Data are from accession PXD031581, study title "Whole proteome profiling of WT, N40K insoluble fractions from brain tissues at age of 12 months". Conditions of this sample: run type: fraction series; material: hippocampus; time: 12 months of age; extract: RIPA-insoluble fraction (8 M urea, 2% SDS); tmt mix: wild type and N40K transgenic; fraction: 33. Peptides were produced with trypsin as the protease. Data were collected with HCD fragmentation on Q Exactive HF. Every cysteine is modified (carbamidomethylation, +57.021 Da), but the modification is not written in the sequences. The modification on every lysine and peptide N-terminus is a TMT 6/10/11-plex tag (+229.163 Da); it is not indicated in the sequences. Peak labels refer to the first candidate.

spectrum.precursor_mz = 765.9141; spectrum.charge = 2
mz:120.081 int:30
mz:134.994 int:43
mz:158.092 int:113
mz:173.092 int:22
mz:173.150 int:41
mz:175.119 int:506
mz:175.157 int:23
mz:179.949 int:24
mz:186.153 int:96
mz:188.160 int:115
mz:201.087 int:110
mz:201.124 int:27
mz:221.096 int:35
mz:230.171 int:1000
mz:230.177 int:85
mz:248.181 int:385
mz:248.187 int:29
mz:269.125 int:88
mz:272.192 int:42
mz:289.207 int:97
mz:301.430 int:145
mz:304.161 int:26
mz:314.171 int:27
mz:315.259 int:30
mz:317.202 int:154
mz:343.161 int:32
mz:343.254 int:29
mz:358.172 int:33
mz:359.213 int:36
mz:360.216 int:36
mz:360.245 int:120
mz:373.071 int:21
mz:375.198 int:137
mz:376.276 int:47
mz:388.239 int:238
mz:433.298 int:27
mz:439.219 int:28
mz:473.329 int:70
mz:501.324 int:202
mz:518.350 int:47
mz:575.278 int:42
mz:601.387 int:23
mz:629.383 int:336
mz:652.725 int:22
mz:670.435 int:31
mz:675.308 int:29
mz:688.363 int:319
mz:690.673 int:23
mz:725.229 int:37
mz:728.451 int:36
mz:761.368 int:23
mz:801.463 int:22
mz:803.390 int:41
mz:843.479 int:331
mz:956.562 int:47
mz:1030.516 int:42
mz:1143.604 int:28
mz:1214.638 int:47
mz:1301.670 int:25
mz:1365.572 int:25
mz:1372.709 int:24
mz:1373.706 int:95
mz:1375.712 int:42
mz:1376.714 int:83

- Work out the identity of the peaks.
  158.092 [y1-NH3+]; 173.092 [internal-AE-CO]; 175.119 [y1+]; 201.087 [internal-AE]; 230.171 [intact tag]; 289.207 [a1+]; 304.161 [y2+]; 314.171 [internal-LAE]; 317.202 [b1+]; 343.161 [internal-QVD]; 358.172 [y3-NH3+]; 360.245 [a2+]; 375.198 [y3+]; 388.239 [b2+]; 473.329 [a3+]; 501.324 [b3+]; 575.278 [y5+]; 601.387 [a4+]; 629.383 [b4+]; 688.363 [y6+]; 728.451 [b5+]; 803.390 [y7+]; 843.479 [b6+]; 956.562 [b7+]; 1030.516 [y9+]; 1143.604 [y10+]; 1214.638 [y11+]

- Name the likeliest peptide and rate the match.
  #1 SALQVDLAEAER, 90%